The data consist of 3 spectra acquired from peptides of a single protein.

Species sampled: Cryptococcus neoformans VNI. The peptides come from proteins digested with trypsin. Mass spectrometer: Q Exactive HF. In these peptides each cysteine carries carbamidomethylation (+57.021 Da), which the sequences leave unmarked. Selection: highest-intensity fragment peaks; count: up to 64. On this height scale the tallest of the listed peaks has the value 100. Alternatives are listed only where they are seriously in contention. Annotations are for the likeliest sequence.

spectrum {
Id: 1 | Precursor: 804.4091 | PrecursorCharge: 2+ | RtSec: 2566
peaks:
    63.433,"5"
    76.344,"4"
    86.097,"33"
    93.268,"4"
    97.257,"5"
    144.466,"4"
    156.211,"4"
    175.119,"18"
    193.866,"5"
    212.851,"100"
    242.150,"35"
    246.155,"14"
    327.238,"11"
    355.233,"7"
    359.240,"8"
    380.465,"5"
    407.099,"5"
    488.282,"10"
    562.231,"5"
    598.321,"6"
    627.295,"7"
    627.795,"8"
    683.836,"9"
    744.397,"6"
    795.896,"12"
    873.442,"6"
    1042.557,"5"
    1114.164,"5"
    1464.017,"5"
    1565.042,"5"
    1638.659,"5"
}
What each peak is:
175.119: y1 +R
246.155: y2 +A
359.240: y3 +I
488.282: y4 +E
744.397: y6 +QQ
873.442: y7 +E
627.295: y10²⁺ +NEH
683.836: y11²⁺ +L
242.150: b3 +AGI
355.233: b4 +L
598.321: b6 +NE
327.238: a4
795.896: precursor-NH3²⁺
86.097: immonium L/I
627.795: y10²⁺ 13C
Assignment: AGILNEHEQQEIAR
Estimated probability: 0.99

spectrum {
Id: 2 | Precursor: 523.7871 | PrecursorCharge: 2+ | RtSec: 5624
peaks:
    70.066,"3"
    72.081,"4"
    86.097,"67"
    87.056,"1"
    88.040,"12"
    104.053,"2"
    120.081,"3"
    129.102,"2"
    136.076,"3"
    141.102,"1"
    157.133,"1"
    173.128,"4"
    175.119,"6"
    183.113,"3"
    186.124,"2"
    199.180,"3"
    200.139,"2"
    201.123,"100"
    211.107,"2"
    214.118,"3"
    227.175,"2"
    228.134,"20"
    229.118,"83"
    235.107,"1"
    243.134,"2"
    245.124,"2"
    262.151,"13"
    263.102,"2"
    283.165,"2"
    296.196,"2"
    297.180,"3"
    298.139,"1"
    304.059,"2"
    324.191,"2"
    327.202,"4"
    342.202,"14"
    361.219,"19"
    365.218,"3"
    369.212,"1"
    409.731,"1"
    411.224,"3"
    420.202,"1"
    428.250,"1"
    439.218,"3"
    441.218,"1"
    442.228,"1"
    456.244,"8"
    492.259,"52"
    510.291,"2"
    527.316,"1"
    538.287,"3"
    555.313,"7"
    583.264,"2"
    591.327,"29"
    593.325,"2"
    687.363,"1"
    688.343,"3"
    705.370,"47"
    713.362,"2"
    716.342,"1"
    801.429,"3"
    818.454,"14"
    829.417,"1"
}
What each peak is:
175.119: y1 +R
262.151: y2 +S
361.219: y3 +V
492.259: y4 +M
591.327: y5 +V
705.370: y6 +N
818.454: y7 +L
409.731: y7²⁺
229.118: b2 +DL
342.202: b3 +L
456.244: b4 +N
555.313: b5 +V
245.124: y2-NH3
687.363: y6-H2O
688.343: y6-NH3
801.429: y7-NH3
211.107: b2-H2O
324.191: b3-H2O
439.218: b4-NH3
538.287: b5-NH3
88.040: a1
201.123: a2
428.250: a4
527.316: a5
186.124: int. NV-CO
199.180: int. LL-CO
200.139: int. LN-CO
214.118: int. NV
227.175: int. LL
228.134: int. LN
327.202: int. LNV
72.081: immonium V
86.097: immonium L/I
87.056: immonium N
104.053: immonium M
Assignment: DLLNVMVSR
Estimated probability: 0.99

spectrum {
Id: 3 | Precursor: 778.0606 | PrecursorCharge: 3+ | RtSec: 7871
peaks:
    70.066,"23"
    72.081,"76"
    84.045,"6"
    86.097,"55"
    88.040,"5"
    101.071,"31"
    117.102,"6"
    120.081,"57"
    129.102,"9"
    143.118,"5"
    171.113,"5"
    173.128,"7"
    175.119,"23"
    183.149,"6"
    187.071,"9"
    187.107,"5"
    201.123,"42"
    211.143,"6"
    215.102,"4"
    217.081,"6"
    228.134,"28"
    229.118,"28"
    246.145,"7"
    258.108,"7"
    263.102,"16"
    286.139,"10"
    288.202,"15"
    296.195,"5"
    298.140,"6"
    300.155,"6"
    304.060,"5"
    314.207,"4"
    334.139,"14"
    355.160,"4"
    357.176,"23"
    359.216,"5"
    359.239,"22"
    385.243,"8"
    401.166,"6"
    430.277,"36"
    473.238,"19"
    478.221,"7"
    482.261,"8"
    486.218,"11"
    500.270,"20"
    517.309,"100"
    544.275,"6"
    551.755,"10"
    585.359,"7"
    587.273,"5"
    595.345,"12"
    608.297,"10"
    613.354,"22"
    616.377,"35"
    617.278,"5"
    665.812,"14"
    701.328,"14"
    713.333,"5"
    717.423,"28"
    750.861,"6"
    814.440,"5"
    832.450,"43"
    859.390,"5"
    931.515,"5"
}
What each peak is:
175.119: y1 +R
288.202: y2 +L
359.239: y3 +A
430.277: y4 +A
517.309: y5 +S
616.377: y6 +V
717.423: y7 +T
359.216: y7²⁺
832.450: y8 +D
931.515: y9 +V
229.118: b2 +DL
357.176: b3 +Q
486.218: b4 +E
478.221: b8²⁺
608.297: b10²⁺ +LF
665.812: b11²⁺ +D
701.328: b12²⁺ +A
750.861: b13²⁺ +V
814.440: y8-H2O
88.040: a1
201.123: a2
143.118: int. AV-CO
171.113: int. AV
183.149: int. PL-CO
187.071: int. DA
187.107: int. VS
211.143: int. PL
215.102: int. VD
217.081: int. DT
258.108: int. QE
263.102: int. FD
286.139: int. DAV
334.139: int. FDA
401.166: int. DAVD
473.238: int. PLFD
544.275: int. PLFDA
70.066: immonium P
72.081: immonium V
84.045: immonium E-H2O
86.097: immonium L/I
101.071: immonium Q
120.081: immonium F
Assignment: DLQEDKEPLFDAVDTVSAALR
Estimated probability: 0.99

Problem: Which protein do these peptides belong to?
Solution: Argininosuccinate lyase (CNAG_02825, J9VHI3).

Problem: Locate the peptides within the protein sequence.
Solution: AGILNEHEQQEIAR (56-69), DLLNVMVSR (143-151), DLQEDKEPLFDAVDTVSAALR (329-349).

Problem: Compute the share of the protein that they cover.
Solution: The protein has 466 residues and they cover 44 of them (9%).